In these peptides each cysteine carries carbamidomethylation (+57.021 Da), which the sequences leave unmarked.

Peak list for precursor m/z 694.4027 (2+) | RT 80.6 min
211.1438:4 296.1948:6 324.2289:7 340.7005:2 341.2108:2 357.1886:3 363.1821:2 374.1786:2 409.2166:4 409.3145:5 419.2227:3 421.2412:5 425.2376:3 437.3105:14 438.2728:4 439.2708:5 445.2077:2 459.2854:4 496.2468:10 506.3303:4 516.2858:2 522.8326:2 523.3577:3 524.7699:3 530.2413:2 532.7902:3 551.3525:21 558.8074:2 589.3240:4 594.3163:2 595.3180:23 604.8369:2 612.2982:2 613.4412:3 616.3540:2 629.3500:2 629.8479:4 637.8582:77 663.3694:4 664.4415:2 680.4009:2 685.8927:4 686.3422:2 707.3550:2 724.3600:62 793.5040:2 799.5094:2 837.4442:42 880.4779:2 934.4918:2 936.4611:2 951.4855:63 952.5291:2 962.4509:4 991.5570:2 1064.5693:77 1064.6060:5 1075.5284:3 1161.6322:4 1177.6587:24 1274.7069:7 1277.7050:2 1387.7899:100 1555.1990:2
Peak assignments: b2 = 211.14, b3 = 324.23, y3 = 409.22, a4 = 409.31, y7^2 = 419.22, b4 = 437.31, int. PILN = 438.27, y4 = 496.25, a5 = 523.36, y9^2 = 532.79, b5 = 551.35, y10^2 = 589.32, y5 = 595.32, y11-NH3^2 = 629.35, y11^2 = 637.86, b6 = 664.44, parent-NH3^2 = 685.89, y6 = 724.36, y7 = 837.44, y8 = 951.49, y9 = 1064.57, y10 = 1177.66, y11 = 1274.71, parent = 1387.79
Matches:
* IPILNIEVSSFR: 99%
Backbone bonds with an ion: 9 of 11
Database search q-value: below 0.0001
Observed mass: 1386.791 Da
Residues whose order the peaks leave open: S10-R12

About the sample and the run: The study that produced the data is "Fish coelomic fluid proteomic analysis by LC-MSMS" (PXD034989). Digested with trypsin. Mass spectrometer: timsTOF Pro.